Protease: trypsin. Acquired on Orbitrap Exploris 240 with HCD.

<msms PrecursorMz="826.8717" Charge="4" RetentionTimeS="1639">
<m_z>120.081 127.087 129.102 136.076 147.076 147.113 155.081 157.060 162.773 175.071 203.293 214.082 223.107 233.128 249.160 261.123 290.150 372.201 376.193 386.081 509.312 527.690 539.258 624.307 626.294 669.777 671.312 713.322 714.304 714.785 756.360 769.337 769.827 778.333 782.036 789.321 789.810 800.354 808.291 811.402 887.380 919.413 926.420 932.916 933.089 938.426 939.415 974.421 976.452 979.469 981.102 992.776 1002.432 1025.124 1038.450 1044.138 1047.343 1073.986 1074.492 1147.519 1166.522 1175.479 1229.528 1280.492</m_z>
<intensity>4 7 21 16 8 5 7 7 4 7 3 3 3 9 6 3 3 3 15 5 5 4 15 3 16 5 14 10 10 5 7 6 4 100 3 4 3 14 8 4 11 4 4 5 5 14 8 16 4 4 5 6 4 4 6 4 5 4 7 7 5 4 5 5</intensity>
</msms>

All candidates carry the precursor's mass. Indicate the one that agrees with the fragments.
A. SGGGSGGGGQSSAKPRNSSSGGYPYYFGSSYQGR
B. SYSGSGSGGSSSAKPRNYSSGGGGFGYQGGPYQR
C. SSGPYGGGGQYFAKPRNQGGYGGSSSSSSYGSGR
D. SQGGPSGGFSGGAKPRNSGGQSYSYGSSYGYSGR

Choose C, SSGPYGGGGQYFAKPRNQGGYGGSSSSSSYGSGR.

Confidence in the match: very high, 99%
Fragment matches:
376.193: y4
539.258: y5
626.294: y6
713.322: y7
800.354: y8
887.380: y9
974.421: y10
1175.479: y13
669.777: y14++
1073.986: y22++
1147.519: y23++
919.413: y28+++
938.426: y29+++
992.776: y30+++
175.071: b2
1229.528: b13
1025.124: b32+++
1044.138: b33+++
261.123: y5-H2O++
157.060: b2-H2O
214.082: b3-H2O
147.076: a2
120.081: imm(F)
136.076: imm(Y)
1074.492: y22++ isotope